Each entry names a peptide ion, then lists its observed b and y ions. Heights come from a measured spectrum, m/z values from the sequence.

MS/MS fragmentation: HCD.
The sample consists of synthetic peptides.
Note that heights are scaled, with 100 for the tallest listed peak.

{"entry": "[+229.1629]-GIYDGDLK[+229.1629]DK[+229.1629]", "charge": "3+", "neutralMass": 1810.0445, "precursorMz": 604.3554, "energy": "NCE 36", "masses": [287.192, 376.276, 400.276, 424.784, 481.326, 491.303, 538.839, 563.339, 567.350, 624.864, 660.882, 678.366, 706.395, 718.395, 735.387, 762.937, 848.561, 850.414, 961.645, 963.498, 1133.693, 1248.720], "heights": [13, 46, 15, 4, 100, 9, 2, 7, 59, 7, 7, 48, 18, 33, 3, 6, 2, 50, 2, 2, 2, 2], "assignment": ["b1", "y1", "b2", "y3²⁺", "y4²⁺", "y2", "y5²⁺", "b3", "y6²⁺", "y7²⁺", "b8²⁺", "b4", "y8²⁺", "b9²⁺", "b5", "y9²⁺", "y3", "b6", "y4", "b7", "y6", "y7"]}

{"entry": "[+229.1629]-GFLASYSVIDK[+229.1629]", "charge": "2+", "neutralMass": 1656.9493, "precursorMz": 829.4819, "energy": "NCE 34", "masses": [287.192, 376.276, 434.260, 491.303, 547.344, 604.387, 618.381, 703.455, 705.413, 790.487, 868.477, 953.551, 955.509, 1040.583, 1054.577, 1111.620, 1167.661, 1224.704, 1282.688, 1371.772], "heights": [16, 100, 31, 22, 30, 18, 29, 7, 18, 17, 10, 9, 14, 13, 9, 11, 7, 5, 16, 2], "assignment": ["b1", "y1", "b2", "y2", "b3", "y3", "b4", "y4", "b5", "y5", "b6", "y6", "b7", "y7", "b8", "y8", "b9", "y9", "b10", "y10"]}

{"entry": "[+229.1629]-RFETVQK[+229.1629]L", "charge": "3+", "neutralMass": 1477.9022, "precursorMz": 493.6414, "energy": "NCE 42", "masses": [132.102, 193.639, 331.695, 382.219, 386.271, 431.753, 489.360, 495.782, 617.418, 662.382, 716.487, 763.430, 862.498, 990.557], "heights": [20, 30, 44, 25, 29, 19, 100, 14, 60, 51, 21, 14, 11, 24], "assignment": ["y1", "b1²⁺", "b3²⁺", "b4²⁺", "b1", "b5²⁺", "y2", "b6²⁺", "y3", "b3", "y4", "b4", "b5", "b6"]}

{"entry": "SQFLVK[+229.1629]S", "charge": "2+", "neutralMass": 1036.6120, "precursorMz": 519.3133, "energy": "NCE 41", "masses": [216.098, 363.166, 463.308, 466.792, 476.250, 562.376, 675.460, 822.529], "heights": [100, 23, 61, 1, 1, 53, 27, 22], "assignment": ["b2", "b3", "y2", "b6²⁺", "b4", "y3", "y4", "y5"]}

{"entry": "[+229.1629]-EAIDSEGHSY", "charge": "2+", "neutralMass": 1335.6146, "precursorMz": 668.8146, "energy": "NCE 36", "masses": [182.081, 269.113, 359.213, 406.172, 430.250, 463.194, 534.762, 543.334, 578.278, 658.361, 679.268, 745.393, 874.436, 931.457], "heights": [2, 4, 11, 6, 14, 2, 12, 16, 15, 51, 2, 21, 39, 100], "assignment": ["y1", "y2", "b1", "y3", "b2", "y4", "b8²⁺", "b3", "b9²⁺", "b4", "y6", "b5", "b6", "b7"]}

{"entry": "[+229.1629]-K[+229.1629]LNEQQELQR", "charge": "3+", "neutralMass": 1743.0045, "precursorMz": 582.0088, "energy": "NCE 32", "masses": [175.119, 294.218, 303.178, 350.760, 407.781, 416.262, 472.302, 536.332, 545.304, 587.428, 600.361, 664.882, 673.363, 700.512, 721.424, 785.454, 801.421, 814.555, 930.464, 943.598, 1044.507, 1071.656, 1157.591], "heights": [54, 17, 5, 15, 22, 27, 37, 33, 8, 3, 37, 100, 11, 1, 40, 35, 14, 2, 8, 2, 8, 1, 6], "assignment": ["y1", "b1²⁺", "y2", "b2²⁺", "b3²⁺", "y3", "b4²⁺", "b5²⁺", "y4", "b1", "b6²⁺", "b7²⁺", "y5", "b2", "b8²⁺", "b9²⁺", "y6", "b3", "y7", "b4", "y8", "b5", "y9"]}

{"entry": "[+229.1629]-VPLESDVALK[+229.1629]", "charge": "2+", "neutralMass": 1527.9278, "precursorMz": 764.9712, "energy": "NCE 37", "masses": [329.239, 376.276, 426.291, 489.360, 539.375, 560.397, 600.855, 659.465, 668.418, 755.450, 774.492, 861.524, 870.477, 969.545, 990.567, 1040.583, 1103.651, 1153.667, 1200.704], "heights": [100, 44, 4, 31, 5, 36, 3, 30, 8, 2, 7, 18, 19, 7, 14, 9, 6, 4, 72], "assignment": ["b1", "y1", "b2", "y2", "b3", "y3", "y9²⁺", "y4", "b4", "b5", "y5", "y6", "b6", "b7", "y7", "b8", "y8", "b9", "y9"]}

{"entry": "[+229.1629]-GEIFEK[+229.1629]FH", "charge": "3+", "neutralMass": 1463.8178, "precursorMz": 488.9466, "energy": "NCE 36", "masses": [156.077, 287.192, 303.145, 330.705, 395.226, 416.234, 468.761, 525.303, 529.318, 581.847, 655.381, 660.403, 676.387, 789.446, 805.429, 936.514], "heights": [96, 2, 17, 5, 3, 33, 3, 2, 37, 100, 40, 8, 17, 5, 11, 2], "assignment": ["y1", "b1", "y2", "y3²⁺", "y4²⁺", "b2", "y5²⁺", "y6²⁺", "b3", "b6²⁺", "b7²⁺", "y3", "b4", "y4", "b5", "y5"]}